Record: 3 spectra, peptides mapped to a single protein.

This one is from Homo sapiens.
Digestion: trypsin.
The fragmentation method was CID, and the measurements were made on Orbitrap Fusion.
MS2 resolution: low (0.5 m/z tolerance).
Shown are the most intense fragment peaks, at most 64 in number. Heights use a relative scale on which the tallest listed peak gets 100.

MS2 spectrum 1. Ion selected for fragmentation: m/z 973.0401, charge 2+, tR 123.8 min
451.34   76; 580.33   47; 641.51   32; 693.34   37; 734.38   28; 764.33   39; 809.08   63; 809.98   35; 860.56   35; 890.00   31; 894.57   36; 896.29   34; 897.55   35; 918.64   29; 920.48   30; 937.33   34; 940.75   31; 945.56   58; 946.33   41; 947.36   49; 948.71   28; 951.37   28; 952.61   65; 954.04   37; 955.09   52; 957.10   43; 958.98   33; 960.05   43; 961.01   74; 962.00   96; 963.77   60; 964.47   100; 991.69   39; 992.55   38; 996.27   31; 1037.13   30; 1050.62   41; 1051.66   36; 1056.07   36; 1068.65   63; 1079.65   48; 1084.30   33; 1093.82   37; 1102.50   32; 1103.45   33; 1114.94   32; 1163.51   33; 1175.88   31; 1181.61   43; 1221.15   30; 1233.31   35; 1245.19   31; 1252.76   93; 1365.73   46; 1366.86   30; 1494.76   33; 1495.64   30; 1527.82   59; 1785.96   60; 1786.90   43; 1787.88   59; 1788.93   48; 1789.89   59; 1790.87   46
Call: (tmtpro)-LGC(cam)VC(cam)SSLALEK(tmtpro)
Estimated confidence: 99%
Marked peaks: 1252.76: b9, 451.34: y1, 1068.65: b7, 963.77: prec-18(2+), 1527.82: y11, 580.33: y2, 1365.73: b10, 1181.61: b8, 764.33: y11(2+) or y4, 693.34: y3, 894.57: b5, 1051.66: y7, 1494.76: b11, 1366.86: b10+i, 1495.64: b11+i, 734.38: b4

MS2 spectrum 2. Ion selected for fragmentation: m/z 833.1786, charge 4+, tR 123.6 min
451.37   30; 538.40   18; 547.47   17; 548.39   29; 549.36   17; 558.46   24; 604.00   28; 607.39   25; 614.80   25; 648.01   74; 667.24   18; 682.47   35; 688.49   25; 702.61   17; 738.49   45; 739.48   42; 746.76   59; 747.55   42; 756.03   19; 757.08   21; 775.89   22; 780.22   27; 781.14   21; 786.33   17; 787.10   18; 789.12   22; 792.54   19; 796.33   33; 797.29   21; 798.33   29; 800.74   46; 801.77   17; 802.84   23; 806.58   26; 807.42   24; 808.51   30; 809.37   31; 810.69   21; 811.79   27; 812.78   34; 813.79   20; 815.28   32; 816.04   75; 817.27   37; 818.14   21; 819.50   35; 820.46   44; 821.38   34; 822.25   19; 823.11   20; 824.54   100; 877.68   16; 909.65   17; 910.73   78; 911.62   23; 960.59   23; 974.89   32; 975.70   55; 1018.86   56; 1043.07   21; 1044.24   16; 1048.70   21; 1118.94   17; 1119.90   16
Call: (tmtpro)-GFDNPEENSSEFPVTFK(tmtpro)EESK(tmtpro)
Estimated confidence: 99%
Marked peaks: 910.73: y10(2+), 746.76: y14(3+) or b11-18(2+), 1018.86: y12(2+), 738.49: b4, 820.46: b12-18(2+), 682.47: b10-18(2+), 796.33: y4, 974.89: y11(2+), 451.37: y1, 797.29: y4+i, 756.03: b11(2+), 667.24: y3, 538.40: y2

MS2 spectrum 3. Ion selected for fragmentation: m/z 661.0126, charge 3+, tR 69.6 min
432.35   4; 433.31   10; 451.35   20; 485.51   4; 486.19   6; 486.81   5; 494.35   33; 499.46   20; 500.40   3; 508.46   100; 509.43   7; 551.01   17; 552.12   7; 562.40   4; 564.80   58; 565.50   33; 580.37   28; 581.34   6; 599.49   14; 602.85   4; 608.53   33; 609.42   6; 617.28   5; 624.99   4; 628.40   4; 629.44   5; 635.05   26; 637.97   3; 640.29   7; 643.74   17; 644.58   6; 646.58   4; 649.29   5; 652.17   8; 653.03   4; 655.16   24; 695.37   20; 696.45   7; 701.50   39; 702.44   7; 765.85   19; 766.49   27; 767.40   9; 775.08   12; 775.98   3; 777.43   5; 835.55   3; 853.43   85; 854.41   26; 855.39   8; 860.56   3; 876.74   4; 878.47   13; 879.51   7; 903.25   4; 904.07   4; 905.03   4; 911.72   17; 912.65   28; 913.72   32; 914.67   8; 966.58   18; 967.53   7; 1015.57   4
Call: (tmtpro)-QPSC(cam)THISADEK(tmtpro)
Estimated confidence: 99%
Marked peaks: 508.46: b6(2+), 853.43: y5, 564.80: b7(2+), 701.50: b10(2+), 608.53: b8(2+), 580.37: y2, 766.49: y4, 635.05: b9-18(2+), 854.41: y5+i, 655.16: prec-18(3+), 451.35: y1, 499.46: b6-18(2+), 695.37: y3, 765.85: b11(2+), 966.58: y6, 643.74: b9(2+), 878.47: b5, 775.08: y11(2+), 433.31: b1, 767.40: y4+i, 967.53: y6+i, 879.51: b5+i, 696.45: y3+i, 581.34: y2+i, 777.43: b4, 1015.57: b6, 602.85: y8(2+), 562.40: y2-18

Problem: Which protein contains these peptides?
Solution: MAX gene-associated protein (MGA, Q8IWI9).